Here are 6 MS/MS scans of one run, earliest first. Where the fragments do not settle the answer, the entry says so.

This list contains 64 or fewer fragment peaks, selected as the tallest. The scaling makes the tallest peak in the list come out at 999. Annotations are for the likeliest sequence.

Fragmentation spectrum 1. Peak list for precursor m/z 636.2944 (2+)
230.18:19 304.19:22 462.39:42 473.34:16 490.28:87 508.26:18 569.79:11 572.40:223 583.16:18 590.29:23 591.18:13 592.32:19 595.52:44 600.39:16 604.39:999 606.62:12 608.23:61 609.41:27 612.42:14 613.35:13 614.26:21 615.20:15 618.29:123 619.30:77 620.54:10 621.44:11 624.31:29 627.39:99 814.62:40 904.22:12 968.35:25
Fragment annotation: 304.19 y2 +ER, 968.35 b6, 627.39 p-H2O(2+)
What it could be: {"(+229.16)-DM(+15.99)SM(+15.99)LEER": "60%"}

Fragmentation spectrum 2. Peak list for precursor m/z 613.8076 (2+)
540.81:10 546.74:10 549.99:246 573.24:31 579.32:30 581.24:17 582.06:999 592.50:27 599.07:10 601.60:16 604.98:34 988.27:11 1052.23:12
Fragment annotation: 549.99 y4, 604.98 p-H2O(2+)
What it could be: {"(+229.16)-SM(+15.99)VNLM(+15.99)DR": "90%"}
Backbone bonds with an ion: 1 of 7
Protein's organism: Homo sapiens

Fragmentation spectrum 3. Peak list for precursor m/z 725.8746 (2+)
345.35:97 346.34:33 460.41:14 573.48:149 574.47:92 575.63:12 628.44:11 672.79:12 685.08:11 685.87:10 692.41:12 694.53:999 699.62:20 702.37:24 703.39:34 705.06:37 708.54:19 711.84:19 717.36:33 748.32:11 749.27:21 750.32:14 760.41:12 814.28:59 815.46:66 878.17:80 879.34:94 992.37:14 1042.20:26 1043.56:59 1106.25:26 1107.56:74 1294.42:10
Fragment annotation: 460.41 y4, 345.35 y3 or b1
What it could be: {"(+229.16)-DAM(+15.99)ITVDDGIR": "80%"}

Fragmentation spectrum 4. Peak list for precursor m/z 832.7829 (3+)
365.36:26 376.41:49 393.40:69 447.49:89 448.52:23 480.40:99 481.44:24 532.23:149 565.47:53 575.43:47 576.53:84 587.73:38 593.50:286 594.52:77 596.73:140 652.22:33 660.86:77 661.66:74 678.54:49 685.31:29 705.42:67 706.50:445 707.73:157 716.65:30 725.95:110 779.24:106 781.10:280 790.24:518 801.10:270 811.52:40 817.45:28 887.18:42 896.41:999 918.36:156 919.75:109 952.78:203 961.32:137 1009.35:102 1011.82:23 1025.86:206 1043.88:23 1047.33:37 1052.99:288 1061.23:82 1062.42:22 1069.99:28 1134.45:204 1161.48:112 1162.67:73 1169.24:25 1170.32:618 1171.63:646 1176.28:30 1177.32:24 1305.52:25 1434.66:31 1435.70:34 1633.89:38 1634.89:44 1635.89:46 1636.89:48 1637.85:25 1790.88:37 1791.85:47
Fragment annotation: 376.41 y1 +K(+229.16), 447.49 y2 +A, 576.53 y3 +E, 705.42 y4 +E, 532.23 y5(2+) +K(+229.16), 596.73 y6(2+) +E, 660.86 y7(2+) +E, 790.24 y9(2+) +EE, 1790.88 y11 +PD, 952.78 y12(2+) +I, 1009.35 y13(2+) +L, 1052.99 y14(2+) +S, 393.40 b1 +(+229.16)-Y, 480.40 b2 +S, 593.50 b3 +L, 706.50 b4 +I, 1434.66 b10, 961.32 b12(2+) +K(+229.16)E, 1025.86 b13(2+) +E, 1061.23 b14(2+) +A, 716.65 y8-H2O(2+), 781.10 y9-H2O(2+), 887.18 y11-H2O(2+), 575.43 b3-H2O, 365.36 a1, 678.54 a4, 896.41 y11(2+) or b11(2+), 448.52 y2+i, 481.44 b2+i, 594.52 b3+i, 1435.70 b10+i
What it could be: {"(+229.16)-YSLIPDEEEEK(+229.16)EEAK(+229.16)": "99%"}
Backbone bonds with an ion: 12 of 14
Protein's organism: Homo sapiens

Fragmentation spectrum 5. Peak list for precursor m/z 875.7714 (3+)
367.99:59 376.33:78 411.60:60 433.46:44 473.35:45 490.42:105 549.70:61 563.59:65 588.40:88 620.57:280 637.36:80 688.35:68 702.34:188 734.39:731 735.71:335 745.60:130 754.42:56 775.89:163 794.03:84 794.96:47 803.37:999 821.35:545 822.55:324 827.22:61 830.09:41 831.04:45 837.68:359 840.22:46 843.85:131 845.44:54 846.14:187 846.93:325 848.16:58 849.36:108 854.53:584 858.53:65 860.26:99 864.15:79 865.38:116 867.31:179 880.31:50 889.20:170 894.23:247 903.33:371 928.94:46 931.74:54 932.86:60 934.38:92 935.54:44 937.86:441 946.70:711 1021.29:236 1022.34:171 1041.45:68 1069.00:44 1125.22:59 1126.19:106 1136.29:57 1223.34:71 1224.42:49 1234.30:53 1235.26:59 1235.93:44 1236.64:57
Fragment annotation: 490.42 y2 +NK(+229.16), 637.36 y3 +F, 734.39 y4 +P, 821.35 y5 +S, 934.38 y6 +I, 1021.29 y7 +S, 937.86 y14(2+), 588.40 b3 +(+229.16)-SRD, 865.38 b5 +YN, 620.57 b8(2+) +PYN, 745.60 b10(2+) +YS, 846.14 b12(2+) +DS, 903.33 b13(2+) +I, 946.70 b14(2+) +S, 794.03 b11-H2O(2+), 894.23 b13-H2O(2+) or b13-NH3(2+), 935.54 y6+i, 1022.34 y7+i
What it could be: {"(+229.16)-SRDYNPYNYSDSISPFNK(+229.16)": "99%"}
Backbone bonds with an ion: 11 of 17
Protein's organism: Homo sapiens

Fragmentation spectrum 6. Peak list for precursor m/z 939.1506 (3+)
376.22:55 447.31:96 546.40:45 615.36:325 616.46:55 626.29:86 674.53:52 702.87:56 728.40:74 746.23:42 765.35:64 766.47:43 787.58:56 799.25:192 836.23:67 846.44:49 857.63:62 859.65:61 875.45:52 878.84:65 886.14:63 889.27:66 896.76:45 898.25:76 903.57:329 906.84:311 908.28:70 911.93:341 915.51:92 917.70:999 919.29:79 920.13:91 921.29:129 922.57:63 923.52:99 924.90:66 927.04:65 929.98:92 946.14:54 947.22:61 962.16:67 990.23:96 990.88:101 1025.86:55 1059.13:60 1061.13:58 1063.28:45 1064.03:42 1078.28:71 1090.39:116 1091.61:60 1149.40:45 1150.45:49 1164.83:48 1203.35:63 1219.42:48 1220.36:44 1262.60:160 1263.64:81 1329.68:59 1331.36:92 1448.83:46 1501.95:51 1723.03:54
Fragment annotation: 746.23 y6, 859.65 y7 +L, 1219.42 y10 +C(+57.02)IS, 674.53 y11(2+) +Q, 787.58 b3 +(+229.16)-K(+229.16)LS, 799.25 b9(2+), 878.84 b10(2+) +C(+57.02), 1164.83 b15(2+), 728.40 y6-H2O, 1329.68 y11-H2O, 1220.36 y10+i
What it could be: {"(+229.16)-K(+229.16)LSNM(+15.99)YQEQC(+57.02)ISLEEELAR": "90%"}
Backbone bonds with an ion: 7 of 18
Protein's organism: Homo sapiens

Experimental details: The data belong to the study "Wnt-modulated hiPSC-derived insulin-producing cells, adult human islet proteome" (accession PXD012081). Organism(s): Homo sapiens. The study tests whether modulating Wnt signalling (WNT3A, WNT4, WNT5A, WNT5B, WNT5A plus WNT5B, or the tankyrase inhibitor G007-LK) helps hiPSC-derived stage 7 insulin-producing cells mature toward adult human islets. Cells from three hiPSC lines at stages S6, S7 day 7, S7 day 14 and Wnt-modulated S7 cells, together with pooled adult human islets, were compared by TMT 11-plex global proteomics. Each LC-MS run is one basic-pH fraction of a multiplexed pool, so each run holds all conditions. Cells and islets lysed, FASP digestion, TMT 11-plex labelling, offline basic pH reversed-phase fractionation into 12 fractions; nanoLC (Accucore C18, 2.5 h gradient) on Orbitrap Fusion with multi-notch SPS-MS3 quantification. Sample conditions: run type: fraction series; material: hiPSC-derived pancreatic endocrine cells and adult pancreatic islets (mixed in TMT pool); extract: basic pH reversed-phase peptide fraction. Proteolysis: trypsin. Tandem mass spectra were obtained on Orbitrap Fusion by means of CID fragmentation. Fragment masses are of low resolution, good to about 0.5 m/z.